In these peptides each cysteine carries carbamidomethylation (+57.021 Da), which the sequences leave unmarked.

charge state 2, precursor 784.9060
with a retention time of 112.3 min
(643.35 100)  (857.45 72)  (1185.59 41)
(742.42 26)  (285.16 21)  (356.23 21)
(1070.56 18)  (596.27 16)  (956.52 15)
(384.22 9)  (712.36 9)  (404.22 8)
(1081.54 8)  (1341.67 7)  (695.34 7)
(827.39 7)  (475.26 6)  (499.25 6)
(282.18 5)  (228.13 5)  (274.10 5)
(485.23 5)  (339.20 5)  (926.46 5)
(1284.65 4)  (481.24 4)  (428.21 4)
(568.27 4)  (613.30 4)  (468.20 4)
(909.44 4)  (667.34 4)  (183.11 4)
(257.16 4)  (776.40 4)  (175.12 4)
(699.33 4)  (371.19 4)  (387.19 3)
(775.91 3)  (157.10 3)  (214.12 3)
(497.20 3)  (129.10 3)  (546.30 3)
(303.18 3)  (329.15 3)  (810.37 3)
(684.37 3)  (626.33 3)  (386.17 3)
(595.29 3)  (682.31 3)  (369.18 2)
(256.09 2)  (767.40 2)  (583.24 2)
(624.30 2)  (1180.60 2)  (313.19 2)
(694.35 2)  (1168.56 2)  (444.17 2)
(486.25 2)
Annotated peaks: 175.12 (y1 +R), 303.18 (y2 +Q), 404.22 (y3 +T), 475.26 (y4 +A), 546.30 (y5 +A), 643.35 (y6 +P), 742.42 (y7 +V), 857.45 (y8 +D), 956.52 (y9 +V), 1070.56 (y10 +N), 1185.59 (y11 +D), 1284.65 (y12 +V), 1341.67 (y13 +G), 228.13 (b3 +AGV), 285.16 (b4 +G), 384.22 (b5 +V), 499.25 (b6 +D), 613.30 (b7 +N), 712.36 (b8 +V), 827.39 (b9 +D), 926.46 (b10 +V), 626.33 (y6-NH3), 1168.56 (y11-NH3), 481.24 (b6-H2O), 595.29 (b7-H2O), 596.27 (b7-NH3), 694.35 (b8-H2O), 695.34 (b8-NH3), 909.44 (b10-NH3), 257.16 (a4), 356.23 (a5), 684.37 (a8), 775.91 (precursor-H2O++), 776.40 (precursor-NH3++), 129.10 (internal GV-CO), 157.10 (internal GV), 214.12 (internal NV), 313.19 (internal GVGV), 329.15 (internal VDN), 339.20 (internal VPAA), 371.19 (internal VGVD), 386.17 (internal GVDN), 428.21 (internal VDNV), 444.17 (internal DNVD)
Leading candidate: AGVGVDNVDVPAATQR (very high)
Chemical formula: C65H109N21O24
Calculated monoisotopic mass: 1567.7954 Da
Precursor error: +1.3 ppm
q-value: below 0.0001

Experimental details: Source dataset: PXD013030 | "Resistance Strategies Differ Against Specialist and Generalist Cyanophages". Sample conditions: organism: Synechococcus; treatment: cyanophage infection. The sample was digested using trypsin. For these measurements the instrument was Q Exactive and fragmentation was done by HCD.